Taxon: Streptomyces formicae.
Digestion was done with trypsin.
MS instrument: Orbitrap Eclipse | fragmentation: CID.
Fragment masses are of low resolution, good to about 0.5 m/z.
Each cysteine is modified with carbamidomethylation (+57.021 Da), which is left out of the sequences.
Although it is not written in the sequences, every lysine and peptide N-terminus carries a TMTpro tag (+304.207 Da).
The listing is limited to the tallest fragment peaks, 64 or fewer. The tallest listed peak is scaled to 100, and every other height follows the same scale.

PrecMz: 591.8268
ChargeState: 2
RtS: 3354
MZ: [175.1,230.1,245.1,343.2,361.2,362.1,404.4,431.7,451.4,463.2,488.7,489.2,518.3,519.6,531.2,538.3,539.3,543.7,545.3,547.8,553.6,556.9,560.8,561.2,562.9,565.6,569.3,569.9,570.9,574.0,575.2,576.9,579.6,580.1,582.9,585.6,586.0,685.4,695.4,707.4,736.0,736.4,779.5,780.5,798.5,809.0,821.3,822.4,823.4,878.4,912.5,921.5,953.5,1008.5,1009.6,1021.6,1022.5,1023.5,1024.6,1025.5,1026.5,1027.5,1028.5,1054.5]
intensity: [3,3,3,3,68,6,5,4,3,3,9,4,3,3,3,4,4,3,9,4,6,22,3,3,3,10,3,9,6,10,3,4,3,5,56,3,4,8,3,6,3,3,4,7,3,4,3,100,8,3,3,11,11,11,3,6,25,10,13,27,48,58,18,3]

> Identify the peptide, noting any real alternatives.
GTMLDVSR
Est. probability: 0.95

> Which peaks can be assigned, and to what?
b5+ 822.4
y3+ 361.2
p-H2O++ 582.9
b6+ 921.5
b7+ 1008.5
b5+ iso1 823.4
b4+ 707.4
y1+ 175.1
b2+ 463.2
y2-NH3+ 245.1
y3-H2O+ 343.2
y7+ 821.3
b7+ iso1 1009.6